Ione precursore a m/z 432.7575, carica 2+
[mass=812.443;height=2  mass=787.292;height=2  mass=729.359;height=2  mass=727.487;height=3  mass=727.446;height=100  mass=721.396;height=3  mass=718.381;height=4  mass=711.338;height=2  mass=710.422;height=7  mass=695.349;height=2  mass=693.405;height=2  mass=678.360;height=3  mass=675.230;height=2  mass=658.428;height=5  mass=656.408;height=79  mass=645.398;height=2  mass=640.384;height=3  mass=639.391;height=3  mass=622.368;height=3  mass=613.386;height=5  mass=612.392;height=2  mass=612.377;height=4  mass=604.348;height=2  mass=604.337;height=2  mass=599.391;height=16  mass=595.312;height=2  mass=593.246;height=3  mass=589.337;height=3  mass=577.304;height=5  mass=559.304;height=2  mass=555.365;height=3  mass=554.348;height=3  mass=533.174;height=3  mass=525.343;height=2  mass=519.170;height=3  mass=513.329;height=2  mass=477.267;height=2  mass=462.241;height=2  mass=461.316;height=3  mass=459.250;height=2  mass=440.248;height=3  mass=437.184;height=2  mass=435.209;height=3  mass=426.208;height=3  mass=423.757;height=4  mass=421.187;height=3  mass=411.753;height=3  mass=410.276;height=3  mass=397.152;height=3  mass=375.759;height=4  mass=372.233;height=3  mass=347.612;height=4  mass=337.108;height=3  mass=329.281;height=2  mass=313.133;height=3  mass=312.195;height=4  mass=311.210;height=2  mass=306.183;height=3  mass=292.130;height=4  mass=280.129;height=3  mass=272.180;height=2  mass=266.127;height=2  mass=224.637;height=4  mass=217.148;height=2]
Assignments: {"y5": 599.391, "y6": 656.408, "y7": 727.446, "b3": 266.127, "b6": 577.304, "y6-NH3": 639.391, "y7-NH3": 710.422, "b6-H2O": 559.304, "precursor-H2O 2+": 423.757}
Candidate peptides: {"HAGPITLR": 0.95}
Precursor mass error: +3.1 ppm
Stretches of unproven order: P4-T6, L7-R8

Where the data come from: This sample is of Adineta vaga origin. The sample: material: whole animal soluble protein extract. The peptides result from digestion with trypsin. Analysis was carried out on timsTOF Pro.